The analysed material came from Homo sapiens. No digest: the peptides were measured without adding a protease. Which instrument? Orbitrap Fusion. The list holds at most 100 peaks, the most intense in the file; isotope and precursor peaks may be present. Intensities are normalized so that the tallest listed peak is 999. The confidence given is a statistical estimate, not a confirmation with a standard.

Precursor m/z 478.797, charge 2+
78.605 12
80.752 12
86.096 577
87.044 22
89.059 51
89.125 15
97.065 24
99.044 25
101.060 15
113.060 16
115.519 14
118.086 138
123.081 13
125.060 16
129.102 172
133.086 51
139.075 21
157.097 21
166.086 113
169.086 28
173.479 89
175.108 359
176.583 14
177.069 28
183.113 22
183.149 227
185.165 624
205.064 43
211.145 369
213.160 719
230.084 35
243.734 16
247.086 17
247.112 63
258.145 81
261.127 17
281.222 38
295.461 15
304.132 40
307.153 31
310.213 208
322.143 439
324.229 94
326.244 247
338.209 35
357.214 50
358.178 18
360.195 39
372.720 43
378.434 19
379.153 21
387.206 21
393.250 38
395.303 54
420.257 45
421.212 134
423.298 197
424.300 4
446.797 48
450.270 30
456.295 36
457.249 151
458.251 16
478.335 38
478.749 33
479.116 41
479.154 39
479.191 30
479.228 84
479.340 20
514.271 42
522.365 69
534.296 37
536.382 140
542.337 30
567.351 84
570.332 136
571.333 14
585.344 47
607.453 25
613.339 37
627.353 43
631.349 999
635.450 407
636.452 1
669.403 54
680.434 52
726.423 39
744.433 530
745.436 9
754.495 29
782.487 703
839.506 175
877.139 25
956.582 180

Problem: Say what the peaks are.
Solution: L/I immonium 86.096, y1 118.086, y2-H2O 157.097, y2 175.108, int M[+15.9949]G-CO 177.069, int LP-CO 183.149, a2 185.165, int M[+15.9949]G 205.064, int LP 211.145, b2 213.160, int VM[+15.9949] 247.112, y3-CH4SO 258.145, y3-H2O 304.132, int VLP 310.213, y3 322.143, int LPL 324.229, b3 326.244, y4-CH4SO 357.214, int LVM[+15.9949] 360.195, a4 395.303, y4 421.212, b4 423.298, b4 13C 424.300, parent-CH4SO^2 446.797, int PLVM[+15.9949] 457.249, int PLVM[+15.9949] 13C 458.251, int PLVM[+15.9949]G 514.271, y5 534.296, b5 536.382, y6-CH4SO 567.351, a6 607.453, y6 631.349, b6 635.450, b6 13C 636.452, y7-CH4SO 680.434, y7 744.433, y7 13C 745.436, a7 754.495, b7 782.487, b8 839.506, parent 956.582

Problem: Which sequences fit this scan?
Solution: {"LVLPLVM[+15.9949]GV": 0.99}